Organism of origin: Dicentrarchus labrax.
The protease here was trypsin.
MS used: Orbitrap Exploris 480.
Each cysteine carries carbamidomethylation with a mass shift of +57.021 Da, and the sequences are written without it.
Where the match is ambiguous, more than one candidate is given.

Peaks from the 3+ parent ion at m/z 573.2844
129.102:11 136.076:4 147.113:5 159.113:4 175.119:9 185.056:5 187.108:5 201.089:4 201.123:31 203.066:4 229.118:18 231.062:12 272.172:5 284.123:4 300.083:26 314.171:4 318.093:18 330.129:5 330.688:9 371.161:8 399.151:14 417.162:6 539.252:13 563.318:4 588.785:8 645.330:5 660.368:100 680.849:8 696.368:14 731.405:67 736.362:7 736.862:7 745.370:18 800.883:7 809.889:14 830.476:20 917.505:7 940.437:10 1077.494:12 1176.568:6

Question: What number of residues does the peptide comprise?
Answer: Length: 14 residues.

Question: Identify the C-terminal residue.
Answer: Lysine [K].

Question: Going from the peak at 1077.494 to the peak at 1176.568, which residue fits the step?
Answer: The residue matching the gap of 99.074 is valine (V), residue mass 99.068.

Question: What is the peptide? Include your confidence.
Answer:
#1 VEEAIVHEN(+0.98)YRETK (98%)

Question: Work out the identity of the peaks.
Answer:
y1-H2O	129.10
imm. Y	136.08
y1	147.11
a2	201.12
b2	229.12
internal EAI	314.17
internal EEA	330.13
y8++	539.25
y9++	588.79
y10++	645.33
y11++	680.85
y5	696.37
y12-H2O++	736.36
y12-NH3++	736.86
y12++	745.37
y13-H2O++	800.88
y13++	809.89
y7	940.44
y8	1077.49
y9	1176.57